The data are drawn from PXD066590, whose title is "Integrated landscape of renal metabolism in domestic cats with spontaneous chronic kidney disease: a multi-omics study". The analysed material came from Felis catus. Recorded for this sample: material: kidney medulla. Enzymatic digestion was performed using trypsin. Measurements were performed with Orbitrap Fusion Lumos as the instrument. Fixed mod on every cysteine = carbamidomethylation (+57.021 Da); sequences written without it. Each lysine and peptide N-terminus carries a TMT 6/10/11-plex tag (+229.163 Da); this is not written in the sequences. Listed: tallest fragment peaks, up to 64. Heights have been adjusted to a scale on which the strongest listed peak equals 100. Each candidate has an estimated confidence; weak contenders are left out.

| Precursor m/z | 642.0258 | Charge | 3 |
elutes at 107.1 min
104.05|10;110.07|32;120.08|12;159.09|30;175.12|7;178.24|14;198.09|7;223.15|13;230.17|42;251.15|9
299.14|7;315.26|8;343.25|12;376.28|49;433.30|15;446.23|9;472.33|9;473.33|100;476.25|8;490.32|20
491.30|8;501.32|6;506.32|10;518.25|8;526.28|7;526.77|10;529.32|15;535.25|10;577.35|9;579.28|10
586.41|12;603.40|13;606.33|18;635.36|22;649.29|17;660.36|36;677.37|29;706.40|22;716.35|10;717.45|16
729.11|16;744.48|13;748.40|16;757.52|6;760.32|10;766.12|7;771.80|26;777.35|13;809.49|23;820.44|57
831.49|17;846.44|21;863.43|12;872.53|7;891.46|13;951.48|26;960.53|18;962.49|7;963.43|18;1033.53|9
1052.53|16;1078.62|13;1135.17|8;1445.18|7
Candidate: YLEANMTQSALPK
Match confidence: high
Elemental formula: C80[13C]8H144N18[15N]2O25S | Calculated mass: 1923.0541 Da | Precursor mass error: +0.7 ppm | Intensity explained: 35% | Cleavages seen: 10 of 12 | Protein: Obg-like ATPase 1 (OLA1, A0ABI7ZCH6) | Location: 282-294 | Protein's organism: Felis catus | Neutral mass: 1923.056 Da | Order not fixed by the main ion series: Y1-L2, S9-A10
Peak labels:
104.05|10 imm(M);110.07|32 ?;120.08|12 ?;159.09|30 ?;175.12|7 ?;178.24|14 ?;198.09|7 ?;223.15|13 ?;230.17|42 intact tag;251.15|9 ?
299.14|7 ?;315.26|8 ?;343.25|12 ?;376.28|49 y1;433.30|15 ?;446.23|9 ?;472.33|9 ?;473.33|100 y2;476.25|8 ?;490.32|20 ?
491.30|8 ?;501.32|6 ?;506.32|10 b2;518.25|8 ?;526.28|7 ?;526.77|10 ?;529.32|15 ?;535.25|10 ?;577.35|9 ?;579.28|10 ?
586.41|12 y3;603.40|13 ?;606.33|18 ?;635.36|22 b3;649.29|17 ?;660.36|36 ?;677.37|29 ?;706.40|22 b4;716.35|10 ?;717.45|16 ?
729.11|16 ?;744.48|13 y5;748.40|16 ?;757.52|6 ?;760.32|10 ?;766.12|7 ?;771.80|26 ?;777.35|13 ?;809.49|23 ?;820.44|57 b5
831.49|17 ?;846.44|21 ?;863.43|12 ?;872.53|7 ?;891.46|13 ?;951.48|26 b6;960.53|18 ?;962.49|7 ?;963.43|18 ?;1033.53|9 ?
1052.53|16 b7;1078.62|13 ?;1135.17|8 ?;1445.18|7 ?